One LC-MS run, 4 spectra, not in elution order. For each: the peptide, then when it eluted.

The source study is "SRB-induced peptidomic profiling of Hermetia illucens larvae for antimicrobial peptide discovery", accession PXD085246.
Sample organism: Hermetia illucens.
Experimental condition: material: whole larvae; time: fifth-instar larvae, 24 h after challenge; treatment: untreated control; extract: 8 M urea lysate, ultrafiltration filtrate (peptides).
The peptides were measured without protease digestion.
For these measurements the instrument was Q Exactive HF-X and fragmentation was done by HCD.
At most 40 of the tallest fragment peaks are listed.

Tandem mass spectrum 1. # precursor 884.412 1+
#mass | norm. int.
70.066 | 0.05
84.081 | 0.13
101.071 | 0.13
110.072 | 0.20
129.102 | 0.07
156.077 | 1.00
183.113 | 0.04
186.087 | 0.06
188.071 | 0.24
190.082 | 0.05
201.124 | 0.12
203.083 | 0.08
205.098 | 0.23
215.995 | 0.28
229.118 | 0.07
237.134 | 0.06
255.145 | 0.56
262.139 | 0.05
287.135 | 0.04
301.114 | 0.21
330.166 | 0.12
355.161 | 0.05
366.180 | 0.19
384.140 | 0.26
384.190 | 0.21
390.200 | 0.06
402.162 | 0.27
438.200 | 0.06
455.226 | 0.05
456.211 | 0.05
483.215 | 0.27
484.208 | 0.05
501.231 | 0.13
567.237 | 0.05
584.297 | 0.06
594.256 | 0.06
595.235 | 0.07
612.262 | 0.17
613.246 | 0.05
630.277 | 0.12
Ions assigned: 101.07 = Imm-Q; 110.07 = Imm-H; 156.08 = y_1; 183.11 = internal TV-H2O; 186.09 = internal GQ; 201.12 = internal TV; 229.12 = internal VE; 237.13 = y_2-H2O; 255.15 = y_2; 287.14 = internal GQT; 301.11 = b_3; 330.17 = internal TVE; 366.18 = y_3-H2O; 384.19 = y_3; 402.16 = b_4; 483.22 = b_5-H2O; 484.21 = b_5-NH3; 501.23 = b_5; 612.26 = b_6-H2O; 613.25 = b_6-NH3; 630.28 = b_6
What it could be:
1. DGQTVEVH	99%
RT (min): 11.4

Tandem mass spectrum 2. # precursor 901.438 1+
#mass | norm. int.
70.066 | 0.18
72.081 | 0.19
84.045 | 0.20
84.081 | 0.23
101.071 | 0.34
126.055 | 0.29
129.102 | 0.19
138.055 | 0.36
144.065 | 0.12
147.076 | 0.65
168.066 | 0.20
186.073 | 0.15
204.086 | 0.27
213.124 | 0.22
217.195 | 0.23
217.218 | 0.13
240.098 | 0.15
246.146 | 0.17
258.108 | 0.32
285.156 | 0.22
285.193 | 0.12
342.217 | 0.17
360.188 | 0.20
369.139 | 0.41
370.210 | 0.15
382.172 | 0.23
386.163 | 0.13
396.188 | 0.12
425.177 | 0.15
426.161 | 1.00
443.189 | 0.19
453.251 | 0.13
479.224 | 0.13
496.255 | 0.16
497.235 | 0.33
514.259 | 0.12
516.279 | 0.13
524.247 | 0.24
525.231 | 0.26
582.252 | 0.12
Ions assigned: 72.08 = Imm-V; 84.05 = Imm-E-H2O; 101.07 = a_1; 147.08 = y_1; 246.15 = y_2; 258.11 = b_2; 285.16 = y_3-H2O; 360.19 = y_4; 386.16 = b_3; 425.18 = b_4-H2O; 426.16 = b_4-NH3; 443.19 = b_4; 516.28 = y_6; 524.25 = b_5-H2O; 525.23 = b_5-NH3; 582.25 = b_6-NH3
What it could be:
1. QEQGVGGVQ	99%
RT (min): 13.9

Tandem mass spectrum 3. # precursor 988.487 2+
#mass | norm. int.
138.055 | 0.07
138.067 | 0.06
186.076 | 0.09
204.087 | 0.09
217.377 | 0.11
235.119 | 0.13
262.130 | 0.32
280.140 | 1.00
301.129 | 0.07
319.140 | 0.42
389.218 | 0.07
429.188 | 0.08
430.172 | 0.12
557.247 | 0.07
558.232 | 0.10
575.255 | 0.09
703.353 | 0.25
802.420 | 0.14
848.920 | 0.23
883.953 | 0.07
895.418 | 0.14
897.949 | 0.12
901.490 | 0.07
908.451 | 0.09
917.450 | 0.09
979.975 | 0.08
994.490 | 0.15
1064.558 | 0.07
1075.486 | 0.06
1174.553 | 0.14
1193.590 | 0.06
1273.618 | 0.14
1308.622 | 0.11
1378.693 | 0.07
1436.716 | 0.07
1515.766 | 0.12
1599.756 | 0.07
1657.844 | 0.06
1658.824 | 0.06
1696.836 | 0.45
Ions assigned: 235.12 = internal HP; 262.13 = b_3-H2O; 280.14 = b_3; 301.13 = y_2-H2O; 319.14 = y_2; 389.22 = internal PYK; 429.19 = y_3-H2O; 430.17 = y_3-NH3; 557.25 = y_4-H2O; 558.23 = y_4-NH3; 575.26 = y_4; 703.35 = y_5; 802.42 = y_6; 848.92 = y_13^2; 897.95 = b_15^2; 901.49 = y_7; 908.45 = y_14-H2O^2; 917.45 = y_14^2; 979.98 = prec-NH3^2; 1064.56 = y_8; 1075.49 = b_9; 1174.55 = b_10; 1193.59 = y_9; 1273.62 = b_11; 1308.62 = y_10; 1436.72 = y_11; 1657.84 = b_14; 1696.84 = y_13
What it could be:
1. AAHPYKDEYVVKQQHY	99%
RT (min): 15.5

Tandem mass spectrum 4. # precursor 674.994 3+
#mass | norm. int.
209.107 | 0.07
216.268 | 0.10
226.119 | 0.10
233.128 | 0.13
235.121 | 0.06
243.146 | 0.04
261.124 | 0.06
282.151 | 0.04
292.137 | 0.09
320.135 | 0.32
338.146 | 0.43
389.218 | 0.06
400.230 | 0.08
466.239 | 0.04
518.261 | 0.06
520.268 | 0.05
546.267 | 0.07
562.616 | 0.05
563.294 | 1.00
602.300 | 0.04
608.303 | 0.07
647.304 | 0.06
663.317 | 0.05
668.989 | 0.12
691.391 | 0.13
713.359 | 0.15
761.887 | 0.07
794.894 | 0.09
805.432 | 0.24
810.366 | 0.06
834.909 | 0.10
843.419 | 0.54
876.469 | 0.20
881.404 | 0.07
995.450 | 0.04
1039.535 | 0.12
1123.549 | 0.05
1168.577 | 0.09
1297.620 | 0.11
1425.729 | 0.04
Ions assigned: 226.12 = internal PQ; 233.13 = internal PY-CO; 235.12 = internal HP; 243.15 = internal NK; 261.12 = internal PY; 282.15 = y_4^2; 320.14 = b_3-H2O; 338.15 = b_3; 389.22 = internal PYK; 466.24 = y_3; 518.26 = internal PYKE; 520.27 = y_8^2; 546.27 = y_4-NH3; 562.62 = y_13^3; 563.29 = y_4; 608.30 = y_14^3; 647.30 = internal PYKEE; 668.99 = prec-H2O^3; 691.39 = y_5; 713.36 = y_11^2; 794.89 = y_12^2; 805.43 = y_6; 810.37 = internal PYKEEY; 834.91 = y_13-NH3^2; 843.42 = y_13^2; 876.47 = y_7; 1039.54 = y_8; 1168.58 = y_9; 1297.62 = y_10
What it could be:
1. EAHPYKEEYANKPQRY	99%
RT (min): 28.0